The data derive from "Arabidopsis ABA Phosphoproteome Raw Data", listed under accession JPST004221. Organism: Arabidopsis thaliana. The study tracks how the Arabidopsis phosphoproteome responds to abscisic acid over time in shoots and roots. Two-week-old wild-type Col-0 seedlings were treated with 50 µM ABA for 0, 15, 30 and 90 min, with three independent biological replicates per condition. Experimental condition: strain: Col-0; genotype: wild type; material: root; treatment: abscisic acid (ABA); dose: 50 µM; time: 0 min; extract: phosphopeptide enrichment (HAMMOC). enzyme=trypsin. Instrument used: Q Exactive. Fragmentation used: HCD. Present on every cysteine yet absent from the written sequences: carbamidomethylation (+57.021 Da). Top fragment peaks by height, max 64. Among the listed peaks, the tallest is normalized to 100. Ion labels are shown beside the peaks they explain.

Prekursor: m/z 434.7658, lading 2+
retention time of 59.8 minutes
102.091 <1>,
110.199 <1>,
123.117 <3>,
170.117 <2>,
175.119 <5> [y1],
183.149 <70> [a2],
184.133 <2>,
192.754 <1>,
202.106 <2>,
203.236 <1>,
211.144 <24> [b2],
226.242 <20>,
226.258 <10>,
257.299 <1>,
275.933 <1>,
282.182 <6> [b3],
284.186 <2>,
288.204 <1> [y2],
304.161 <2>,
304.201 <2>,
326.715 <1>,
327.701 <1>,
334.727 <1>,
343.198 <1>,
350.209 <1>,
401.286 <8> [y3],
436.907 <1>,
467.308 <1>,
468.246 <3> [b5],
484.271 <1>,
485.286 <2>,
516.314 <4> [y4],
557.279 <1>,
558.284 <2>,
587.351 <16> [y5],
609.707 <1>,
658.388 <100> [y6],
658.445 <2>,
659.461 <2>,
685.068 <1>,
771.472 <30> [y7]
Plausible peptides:
1) PIAADILR, probability 0.99
Chemical formula: C39H69N11O11; Precursor error: -0.9 ppm; Intensity explained: 79%; Backbone bonds with an ion: 7 of 7; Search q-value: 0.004; Organism: Arabidopsis thaliana; Measured neutral mass: 867.517 Da; Peptide ends: one end was not made by the enzyme; Order not fixed by the main ion series: none